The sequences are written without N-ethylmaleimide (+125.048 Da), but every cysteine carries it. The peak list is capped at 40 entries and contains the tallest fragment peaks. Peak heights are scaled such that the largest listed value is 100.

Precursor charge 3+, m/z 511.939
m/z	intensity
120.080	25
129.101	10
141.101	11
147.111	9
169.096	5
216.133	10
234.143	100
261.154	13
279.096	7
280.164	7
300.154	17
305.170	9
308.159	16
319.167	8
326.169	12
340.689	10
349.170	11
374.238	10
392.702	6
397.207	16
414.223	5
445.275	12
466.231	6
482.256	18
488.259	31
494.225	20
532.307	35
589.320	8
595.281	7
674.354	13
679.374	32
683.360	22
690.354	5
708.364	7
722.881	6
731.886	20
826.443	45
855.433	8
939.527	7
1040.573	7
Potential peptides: {"APTSHTIFFSALGGK": "high, 99%"}
PTMs: none; Chemical formula: C71H108N18O20; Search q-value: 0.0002; Neutral mass: 1532.795 Da
Matched peaks: [(147.111, "y1"), (261.154, "y3"), (374.238, "y4"), (445.275, "y5"), (532.307, "y6"), (679.374, "y7"), (826.443, "y8"), (939.527, "y9"), (1040.573, "y10"), (589.320, "y11++"), (683.360, "y13++"), (731.886, "y14++"), (488.259, "y14+++"), (169.096, "b2"), (595.281, "b6"), (708.364, "b7"), (855.433, "b8"), (129.101, "y1-H2O"), (674.354, "y13-H2O++"), (722.881, "y14-H2O++"), (690.354, "b7-H2O"), (141.101, "a2"), (120.080, "imm(F)")]

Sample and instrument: Species listed for the study: Yarrowia lipolytica and Rhodotorula toruloides. Sample details: strain: IFO0880; material: cells; method: label-free data-dependent acquisition, Orbitrap Fusion Lumos. The proteins had been digested by trypsin. Acquired with HCD fragmentation.